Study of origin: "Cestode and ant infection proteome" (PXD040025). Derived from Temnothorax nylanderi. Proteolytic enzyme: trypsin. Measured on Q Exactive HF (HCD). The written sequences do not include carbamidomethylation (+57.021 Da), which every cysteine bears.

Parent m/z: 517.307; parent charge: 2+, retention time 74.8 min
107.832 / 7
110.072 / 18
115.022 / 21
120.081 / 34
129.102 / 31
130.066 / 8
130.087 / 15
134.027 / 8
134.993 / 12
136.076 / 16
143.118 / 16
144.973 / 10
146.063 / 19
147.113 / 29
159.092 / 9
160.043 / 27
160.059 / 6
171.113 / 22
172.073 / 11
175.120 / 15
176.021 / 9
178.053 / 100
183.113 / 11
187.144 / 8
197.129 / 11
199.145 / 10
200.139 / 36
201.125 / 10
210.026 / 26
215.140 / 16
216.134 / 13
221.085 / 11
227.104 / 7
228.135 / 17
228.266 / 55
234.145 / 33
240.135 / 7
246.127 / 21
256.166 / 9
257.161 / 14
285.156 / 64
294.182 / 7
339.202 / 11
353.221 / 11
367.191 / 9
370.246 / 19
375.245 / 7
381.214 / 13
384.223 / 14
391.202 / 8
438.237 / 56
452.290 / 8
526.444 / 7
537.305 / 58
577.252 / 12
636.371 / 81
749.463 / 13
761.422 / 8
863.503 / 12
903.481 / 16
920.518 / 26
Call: LGNIVVGFSK (very high)
PTMs: none
Chemical formula: C48H80N12O13
Matched intensity: 52%
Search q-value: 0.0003
Precursor neutral mass: 1032.599 Da
Order taken from the database: none
Peak assignments: 120.081 (immonium F) | 129.102 (y1-H2O) | 130.087 (y1-NH3) | 143.118 (a2) | 147.113 (y1) | 171.113 (b2) | 172.073 (internal GN) | 199.145 (internal VV) | 200.139 (internal NI-CO) | 216.134 (y2-H2O) | 228.135 (internal NI) | 234.145 (y2) | 256.166 (internal VVG) | 257.161 (a3) | 285.156 (b3) | 381.214 (y3) | 384.223 (internal GNIV) | 438.237 (y4) | 537.305 (y5) | 636.371 (y6) | 749.463 (y7) | 863.503 (y8) | 920.518 (y9)